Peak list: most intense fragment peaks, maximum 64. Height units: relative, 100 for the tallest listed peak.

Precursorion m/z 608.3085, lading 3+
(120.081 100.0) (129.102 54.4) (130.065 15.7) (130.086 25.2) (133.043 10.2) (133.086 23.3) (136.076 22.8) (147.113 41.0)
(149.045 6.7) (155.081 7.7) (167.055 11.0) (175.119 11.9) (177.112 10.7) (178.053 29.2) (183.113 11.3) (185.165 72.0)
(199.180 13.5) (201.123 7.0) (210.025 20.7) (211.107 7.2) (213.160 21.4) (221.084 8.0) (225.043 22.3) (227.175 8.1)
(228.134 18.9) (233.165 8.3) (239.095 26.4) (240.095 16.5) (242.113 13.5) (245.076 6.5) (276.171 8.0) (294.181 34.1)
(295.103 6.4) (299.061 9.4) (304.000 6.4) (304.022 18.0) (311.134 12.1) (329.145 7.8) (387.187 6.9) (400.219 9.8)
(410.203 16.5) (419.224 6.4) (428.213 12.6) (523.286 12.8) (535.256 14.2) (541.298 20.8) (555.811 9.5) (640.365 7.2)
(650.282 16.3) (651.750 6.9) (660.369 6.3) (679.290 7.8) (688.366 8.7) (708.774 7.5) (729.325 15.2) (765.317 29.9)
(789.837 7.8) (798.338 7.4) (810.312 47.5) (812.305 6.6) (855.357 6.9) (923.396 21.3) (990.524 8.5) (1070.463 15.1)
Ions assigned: y(1) 147.113, y(4) 535.256, y(5) 650.282, y(6) 810.312, y(7) 923.396, y(8) 1070.463, b(2) 213.160, b(6) 541.298, b(7) 640.365, y(1)-H2O 129.102, y(1)-NH3 130.086, y(3)-NH3 387.187, b(6)-H2O 523.286, a(2) 185.165, int(PGS) 242.113, int(PGSS) 329.145, int(PGSSV) 428.213, imm F 120.081, imm C(cam) 133.043
Best hit: VLPGSSVLFLC[Carbamidomethyl]DMQEK
Assignment confidence: very high, 99%
PTMs: carbamidomethylation on C11; Formula: C80H131N19O25S2; Error: +1.7 ppm; Intensity explained: 48%; Backbone bonds with an ion: 9 of 15; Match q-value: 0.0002; Organism: Homo sapiens; Observed mass: 1821.904 Da; Stretches of unproven order: V1-L2, P3-S6, M13-E15

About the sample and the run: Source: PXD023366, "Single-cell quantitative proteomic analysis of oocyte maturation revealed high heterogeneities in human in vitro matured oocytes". The sample under study is from Homo sapiens. Recorded for this sample: material: oocyte (single cell); time: metaphase II; treatment: in vitro maturation. The enzyme used for digestion was trypsin. MS/MS on Q Exactive HF, fragmentation by HCD.